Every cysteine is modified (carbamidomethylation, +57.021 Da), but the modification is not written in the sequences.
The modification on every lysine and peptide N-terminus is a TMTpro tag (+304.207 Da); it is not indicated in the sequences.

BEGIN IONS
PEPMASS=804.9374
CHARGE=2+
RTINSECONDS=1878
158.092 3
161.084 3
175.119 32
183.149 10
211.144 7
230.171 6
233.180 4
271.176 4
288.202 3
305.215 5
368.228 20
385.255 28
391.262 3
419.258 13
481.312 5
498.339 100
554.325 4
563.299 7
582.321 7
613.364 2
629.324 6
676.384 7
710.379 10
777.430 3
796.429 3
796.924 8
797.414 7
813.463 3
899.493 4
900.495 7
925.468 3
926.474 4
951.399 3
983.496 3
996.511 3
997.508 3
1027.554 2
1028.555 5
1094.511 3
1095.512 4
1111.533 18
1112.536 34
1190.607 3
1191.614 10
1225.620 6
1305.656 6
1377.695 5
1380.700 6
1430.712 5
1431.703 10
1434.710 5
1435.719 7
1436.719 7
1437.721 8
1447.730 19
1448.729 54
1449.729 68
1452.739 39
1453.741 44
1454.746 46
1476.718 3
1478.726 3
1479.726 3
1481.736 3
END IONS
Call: NYQSQADIPIR
Estimated confidence: 99%
Next best: none close
Formula: C64[13C]7H114N18[15N]2O22; Calculated monoisotopic mass: 1607.8592 Da; Mass error: +0.6 ppm; Explained intensity: 38%; Backbone bonds with an ion: 10 of 10; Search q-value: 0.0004; Protein: Zinc finger protein 638 (ZNF638, Q14966); Species: Homo sapiens; Neutral mass: 1607.860 Da; Order not shown by the fragments: none
Peak annotations:
ion	m/z
y1-NH3	158.092
y1	175.119
y2-NH3	271.176
y2	288.202
intact tag	305.215
y3-NH3	368.228
y3	385.255
a1	391.262
b1	419.258
y4-NH3	481.312
y4	498.339
a2	554.325
b2	582.321
y5	613.364
b3	710.379
p-NH3²⁺	796.429
b4	797.414
y8	899.493
b5	925.468
b6	996.511
b6 iso1	997.508
y9	1027.554
b7-NH3	1094.511
b7	1111.533
y10	1190.607

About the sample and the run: The sample material stems from Homo sapiens. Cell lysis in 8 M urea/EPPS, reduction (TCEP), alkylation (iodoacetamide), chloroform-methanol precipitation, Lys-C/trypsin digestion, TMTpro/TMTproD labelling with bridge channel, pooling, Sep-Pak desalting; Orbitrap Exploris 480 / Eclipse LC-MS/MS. Experimental condition: material: cells. Digestion protease: trypsin. Method used for fragmentation: HCD.